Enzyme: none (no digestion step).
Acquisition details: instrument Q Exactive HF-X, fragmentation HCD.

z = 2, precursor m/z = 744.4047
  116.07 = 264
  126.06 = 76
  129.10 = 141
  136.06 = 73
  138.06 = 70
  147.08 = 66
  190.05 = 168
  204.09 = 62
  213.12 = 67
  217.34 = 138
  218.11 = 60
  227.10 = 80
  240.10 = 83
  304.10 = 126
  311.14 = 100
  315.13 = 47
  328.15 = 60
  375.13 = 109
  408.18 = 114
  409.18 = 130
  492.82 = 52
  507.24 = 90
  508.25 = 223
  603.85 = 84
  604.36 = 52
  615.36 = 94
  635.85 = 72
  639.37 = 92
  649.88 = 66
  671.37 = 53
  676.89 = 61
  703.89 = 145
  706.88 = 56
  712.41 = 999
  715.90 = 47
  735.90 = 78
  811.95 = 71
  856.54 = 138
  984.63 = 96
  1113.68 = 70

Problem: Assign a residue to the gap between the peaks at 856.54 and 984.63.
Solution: The two peaks differ by 128.09; this matches lysine (K), residue mass 128.09.

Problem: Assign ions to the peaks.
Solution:
  147.08 y1
  190.05 b1
  218.11 y2
  240.10 b2-64
  304.10 b2
  311.14 b3-64
  315.13 int(NAE)
  375.13 b3
  492.82 y8^2
  615.36 y5
  635.85 b10^2
  649.88 y11^2
  671.37 b11^2
  712.41 p-64^2
  735.90 p-17^2
  856.54 y7
  984.63 y8
  1113.68 y9

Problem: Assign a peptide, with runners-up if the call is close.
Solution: [Acetyl]-M[Oxidation]NAEKLKRLQAQ (prob. 0.99)

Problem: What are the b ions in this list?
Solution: b1, b2, b3, b10 and b11.

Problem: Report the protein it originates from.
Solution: Transcription factor BTF3 (HERILL_LOCUS14115, A0A7R8V2N4), residues 1 to 12.

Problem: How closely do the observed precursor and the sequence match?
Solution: Expected m/z 744.4036; deviation +1.5 ppm.